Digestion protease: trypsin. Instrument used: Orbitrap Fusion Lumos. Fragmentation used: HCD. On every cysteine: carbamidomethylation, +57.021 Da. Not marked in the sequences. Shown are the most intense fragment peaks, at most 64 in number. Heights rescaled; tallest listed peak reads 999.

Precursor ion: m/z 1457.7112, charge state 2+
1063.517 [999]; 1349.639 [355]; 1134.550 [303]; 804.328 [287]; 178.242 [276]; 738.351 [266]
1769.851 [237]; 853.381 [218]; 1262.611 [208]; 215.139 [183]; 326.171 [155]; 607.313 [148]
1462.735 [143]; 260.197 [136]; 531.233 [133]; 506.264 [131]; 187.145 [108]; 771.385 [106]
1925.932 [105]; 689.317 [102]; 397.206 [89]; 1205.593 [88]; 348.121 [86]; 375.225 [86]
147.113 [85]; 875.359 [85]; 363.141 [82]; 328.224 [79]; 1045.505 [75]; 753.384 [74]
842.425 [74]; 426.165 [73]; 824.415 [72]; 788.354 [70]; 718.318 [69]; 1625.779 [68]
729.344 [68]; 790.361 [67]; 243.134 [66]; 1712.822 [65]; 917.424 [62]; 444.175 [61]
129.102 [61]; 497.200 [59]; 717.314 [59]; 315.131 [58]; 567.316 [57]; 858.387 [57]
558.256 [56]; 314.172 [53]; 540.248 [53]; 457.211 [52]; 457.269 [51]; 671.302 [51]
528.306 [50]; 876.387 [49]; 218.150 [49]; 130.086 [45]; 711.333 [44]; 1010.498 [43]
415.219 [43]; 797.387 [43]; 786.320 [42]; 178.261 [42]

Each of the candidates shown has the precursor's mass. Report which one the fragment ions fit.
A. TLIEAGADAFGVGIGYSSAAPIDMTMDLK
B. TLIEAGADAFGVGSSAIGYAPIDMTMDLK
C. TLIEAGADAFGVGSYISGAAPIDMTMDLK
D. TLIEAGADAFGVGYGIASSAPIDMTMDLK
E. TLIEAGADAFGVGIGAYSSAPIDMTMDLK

Candidate C, TLIEAGADAFGVGSYISGAAPIDMTMDLK.

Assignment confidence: almost certain
Fragment assignments: 129.102 y1-H2O | 130.086 y1-NH3 | 147.113 y1 | 187.145 a2 | 215.139 b2 | 243.134 int. IE | 260.197 y2 | 314.172 int. IEA | 315.131 int. AGAD | 326.171 int. PID | 328.224 b3 | 348.121 int. DMT | 375.225 y3 | 397.206 int. APID | 457.211 int. PIDM | 457.269 b4 | 506.264 y4 | 528.306 b5 | 558.256 int. PIDMT | 567.316 b6-H2O | 607.313 y5 | 738.351 y6 | 753.384 b8-H2O | 771.385 b8 | 824.415 b9-H2O | 842.425 b9 | 853.381 y7 | 1045.505 y9-H2O | 1063.517 y9 | 1134.550 y10 | 1205.593 y11 | 1262.611 y12 | 1349.639 y13 | 1462.735 y14 | 1625.779 y15 | 1712.822 y16 | 1769.851 y17 | 1925.932 y19